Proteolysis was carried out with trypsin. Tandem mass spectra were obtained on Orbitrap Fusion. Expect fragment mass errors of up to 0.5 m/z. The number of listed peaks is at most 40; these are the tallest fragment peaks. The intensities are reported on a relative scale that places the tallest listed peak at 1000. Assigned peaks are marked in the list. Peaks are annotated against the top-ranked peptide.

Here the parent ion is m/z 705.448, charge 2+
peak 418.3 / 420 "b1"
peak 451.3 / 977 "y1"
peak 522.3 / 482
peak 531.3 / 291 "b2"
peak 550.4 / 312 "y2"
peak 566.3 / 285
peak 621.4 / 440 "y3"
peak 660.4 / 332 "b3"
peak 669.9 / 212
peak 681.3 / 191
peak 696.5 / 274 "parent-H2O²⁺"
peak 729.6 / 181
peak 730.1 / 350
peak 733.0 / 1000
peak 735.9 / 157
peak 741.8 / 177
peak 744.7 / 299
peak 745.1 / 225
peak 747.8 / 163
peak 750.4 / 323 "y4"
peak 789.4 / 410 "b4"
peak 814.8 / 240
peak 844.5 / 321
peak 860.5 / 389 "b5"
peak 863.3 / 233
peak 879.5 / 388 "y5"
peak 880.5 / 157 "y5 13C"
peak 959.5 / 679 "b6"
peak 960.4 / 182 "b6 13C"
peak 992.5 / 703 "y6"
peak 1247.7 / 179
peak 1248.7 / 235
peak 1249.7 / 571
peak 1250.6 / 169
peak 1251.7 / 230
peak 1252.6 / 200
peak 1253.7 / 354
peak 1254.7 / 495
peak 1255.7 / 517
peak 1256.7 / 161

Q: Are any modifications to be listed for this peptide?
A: Yes, specifically a TMTpro tag on the N-terminus and a TMTpro tag on K7.

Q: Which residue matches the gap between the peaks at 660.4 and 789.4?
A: The observed gap, 129.0, agrees with the residue mass of glutamate (E), 129.0.

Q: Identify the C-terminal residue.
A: Lysine, i.e. K.

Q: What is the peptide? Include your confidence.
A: (tmtpro)-LLEEAVK(tmtpro)
Assignment confidence: 99%

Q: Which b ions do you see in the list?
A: b1, b2, b3, b4, b5 and b6.

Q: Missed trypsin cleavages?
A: The peptide contains none.